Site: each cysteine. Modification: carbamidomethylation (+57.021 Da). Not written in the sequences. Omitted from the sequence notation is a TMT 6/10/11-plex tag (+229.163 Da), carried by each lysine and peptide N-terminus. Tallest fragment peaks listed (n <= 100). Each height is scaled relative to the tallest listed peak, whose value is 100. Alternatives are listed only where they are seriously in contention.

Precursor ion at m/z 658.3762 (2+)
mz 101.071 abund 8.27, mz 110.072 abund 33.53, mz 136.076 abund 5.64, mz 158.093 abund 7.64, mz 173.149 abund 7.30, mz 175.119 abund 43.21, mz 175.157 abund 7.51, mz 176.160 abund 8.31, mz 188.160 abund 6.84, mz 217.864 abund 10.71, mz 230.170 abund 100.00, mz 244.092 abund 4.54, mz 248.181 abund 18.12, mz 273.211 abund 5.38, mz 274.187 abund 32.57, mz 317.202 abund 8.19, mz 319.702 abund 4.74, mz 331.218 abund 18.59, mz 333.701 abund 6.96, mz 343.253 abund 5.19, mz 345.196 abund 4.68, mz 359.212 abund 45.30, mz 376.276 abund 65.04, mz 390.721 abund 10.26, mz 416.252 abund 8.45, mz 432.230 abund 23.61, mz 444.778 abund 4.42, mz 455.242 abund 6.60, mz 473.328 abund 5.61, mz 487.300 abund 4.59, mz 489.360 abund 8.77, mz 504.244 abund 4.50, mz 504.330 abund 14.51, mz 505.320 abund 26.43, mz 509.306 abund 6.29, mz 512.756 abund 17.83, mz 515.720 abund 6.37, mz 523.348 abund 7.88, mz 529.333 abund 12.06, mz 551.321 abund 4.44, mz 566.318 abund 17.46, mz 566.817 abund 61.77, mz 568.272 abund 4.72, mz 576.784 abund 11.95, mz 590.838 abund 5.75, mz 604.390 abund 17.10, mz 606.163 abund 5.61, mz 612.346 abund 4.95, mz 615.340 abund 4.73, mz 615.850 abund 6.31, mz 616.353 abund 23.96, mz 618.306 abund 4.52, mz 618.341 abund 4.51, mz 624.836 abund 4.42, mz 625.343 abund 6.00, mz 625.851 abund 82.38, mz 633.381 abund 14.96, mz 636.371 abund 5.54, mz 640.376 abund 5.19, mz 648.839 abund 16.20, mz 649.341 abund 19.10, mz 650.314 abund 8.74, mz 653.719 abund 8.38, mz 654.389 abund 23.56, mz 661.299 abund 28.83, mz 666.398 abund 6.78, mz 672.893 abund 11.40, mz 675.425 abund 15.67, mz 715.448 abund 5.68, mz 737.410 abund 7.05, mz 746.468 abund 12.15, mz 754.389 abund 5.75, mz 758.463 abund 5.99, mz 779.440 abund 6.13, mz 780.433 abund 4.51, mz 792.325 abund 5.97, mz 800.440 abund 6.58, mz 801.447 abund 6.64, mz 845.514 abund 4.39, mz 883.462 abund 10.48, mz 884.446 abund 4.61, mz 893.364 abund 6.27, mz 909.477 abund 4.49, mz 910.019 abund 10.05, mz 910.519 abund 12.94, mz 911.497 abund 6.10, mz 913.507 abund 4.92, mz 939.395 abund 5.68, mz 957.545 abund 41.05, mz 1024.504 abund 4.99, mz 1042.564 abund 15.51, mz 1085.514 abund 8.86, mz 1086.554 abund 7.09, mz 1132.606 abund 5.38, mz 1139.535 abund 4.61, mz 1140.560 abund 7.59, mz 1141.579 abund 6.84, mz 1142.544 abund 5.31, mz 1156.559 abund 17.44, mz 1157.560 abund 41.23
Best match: EPGVTSIEVR
Estimated confidence: 0.99
Other candidates: none close
PTMs: only the fixed ones; Monoisotopic mass: 1314.7346 Da; Precursor error: +2.5 ppm; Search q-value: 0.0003; Residues the ladder does not order: P2-V4, T5-S6
Peak labels:
230.170: cleaved tag
359.212: b1
175.119: y1
957.545: y9
274.187: y2
331.218: a1
1042.564: b8
158.093: y1-NH3
801.447: b6 iso1
800.440: b6
612.346: b4
913.507: b7
Likely co-fragmented peptide: WLHNEDQM[Oxidation]AVEK [z=3] - y1 376.276, y2 505.320, b2 529.333, y3 604.390, y4 675.425, b4 780.433, b5 909.477, b6 1024.504

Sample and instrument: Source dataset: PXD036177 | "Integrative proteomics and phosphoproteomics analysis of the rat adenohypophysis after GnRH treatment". Sample: Rattus norvegicus. The sample: material: adenohypophysis; multiplexed conditions: negative control and GnRH (gonadorelin) treated. Proteins were cut into peptides with trypsin. Spectra were acquired by HCD fragmentation; the instrument was Q Exactive HF.